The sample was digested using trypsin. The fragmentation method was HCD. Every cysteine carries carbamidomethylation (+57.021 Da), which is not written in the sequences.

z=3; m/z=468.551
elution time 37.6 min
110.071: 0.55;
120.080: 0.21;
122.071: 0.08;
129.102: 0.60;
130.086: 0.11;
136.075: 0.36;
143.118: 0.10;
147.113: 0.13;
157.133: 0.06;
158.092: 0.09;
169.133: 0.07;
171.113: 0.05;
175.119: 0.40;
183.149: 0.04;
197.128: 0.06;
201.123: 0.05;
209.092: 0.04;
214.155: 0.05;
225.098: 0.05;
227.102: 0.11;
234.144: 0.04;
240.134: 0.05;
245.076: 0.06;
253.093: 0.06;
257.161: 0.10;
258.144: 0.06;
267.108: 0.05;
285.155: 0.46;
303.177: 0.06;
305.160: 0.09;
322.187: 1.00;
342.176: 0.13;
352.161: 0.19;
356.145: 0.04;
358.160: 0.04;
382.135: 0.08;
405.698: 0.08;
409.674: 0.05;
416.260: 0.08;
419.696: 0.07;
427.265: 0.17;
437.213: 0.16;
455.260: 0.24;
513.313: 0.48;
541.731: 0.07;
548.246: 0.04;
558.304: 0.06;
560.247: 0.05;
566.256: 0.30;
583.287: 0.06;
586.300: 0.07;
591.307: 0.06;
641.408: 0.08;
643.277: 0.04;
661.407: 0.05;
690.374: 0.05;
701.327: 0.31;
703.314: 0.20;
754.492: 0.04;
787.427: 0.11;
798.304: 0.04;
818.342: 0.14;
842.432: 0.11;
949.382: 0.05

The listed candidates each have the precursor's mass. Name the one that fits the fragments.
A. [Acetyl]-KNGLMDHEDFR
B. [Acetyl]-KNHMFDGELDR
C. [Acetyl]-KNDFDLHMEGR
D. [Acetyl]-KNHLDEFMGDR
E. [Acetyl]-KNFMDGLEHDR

Result: A, [Acetyl]-KNGLMDHEDFR.

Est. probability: 99%
Peak labels:
imm(H) 110.071
imm(F) 120.080
a_1 143.118
y_1-NH3 158.092
b_1 171.113
y_1 175.119
internal DH-CO 225.098
internal ED 245.076
internal DH 253.093
a_2 257.161
internal HE 267.108
b_2 285.155
y_2-NH3 305.160
y_2 322.187
b_3 342.176
y_5++ 352.161
internal DHE 382.135
y_6++ 409.674
b_7++ 419.696
a_4 427.265
y_3 437.213
b_4 455.260
b_9++ 541.731
y_4-H2O 548.246
a_5 558.304
y_9++ 560.247
y_4 566.256
b_5 586.300
b_6 701.327
y_5 703.314
y_6 818.342
y_7 949.382